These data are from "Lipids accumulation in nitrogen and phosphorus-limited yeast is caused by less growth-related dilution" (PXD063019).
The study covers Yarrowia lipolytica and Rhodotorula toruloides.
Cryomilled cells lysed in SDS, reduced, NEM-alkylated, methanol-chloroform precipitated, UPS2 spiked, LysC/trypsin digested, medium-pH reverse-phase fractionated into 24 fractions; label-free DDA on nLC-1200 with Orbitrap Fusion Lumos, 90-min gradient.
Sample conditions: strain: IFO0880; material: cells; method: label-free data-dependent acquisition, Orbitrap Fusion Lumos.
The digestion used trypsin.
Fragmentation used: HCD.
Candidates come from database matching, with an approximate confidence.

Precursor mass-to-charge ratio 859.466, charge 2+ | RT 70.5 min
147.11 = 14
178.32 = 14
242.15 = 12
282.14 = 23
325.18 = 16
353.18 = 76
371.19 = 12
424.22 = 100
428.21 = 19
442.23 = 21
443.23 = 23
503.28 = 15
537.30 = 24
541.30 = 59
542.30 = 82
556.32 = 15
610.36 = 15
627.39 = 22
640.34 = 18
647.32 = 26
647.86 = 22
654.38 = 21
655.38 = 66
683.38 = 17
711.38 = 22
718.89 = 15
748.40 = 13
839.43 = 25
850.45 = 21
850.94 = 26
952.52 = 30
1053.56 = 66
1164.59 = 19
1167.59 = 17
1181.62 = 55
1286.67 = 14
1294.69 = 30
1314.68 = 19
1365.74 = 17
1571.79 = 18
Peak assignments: 147.11 = y1; 503.28 = y5; 640.34 = y6; 711.38 = y7; 839.43 = y8; 952.52 = y9; 1053.56 = y10; 1181.62 = y11; 1294.69 = y12; 647.86 = y12++; 1365.74 = y13; 683.38 = y13++; 718.89 = y14++; 282.14 = b3; 353.18 = b4; 424.22 = b5; 537.30 = b6; 1286.67 = b13; 1164.59 = y11-NH3; 748.40 = b8-H2O; 325.18 = a4; 850.45 = prec-H2O++; 242.15 = internal-LQ
Peptide call: [Glu->pyro-Glu]-EAVAALQTLQAHADVAK (confidence 75%)
Measured neutral mass: 1716.917 Da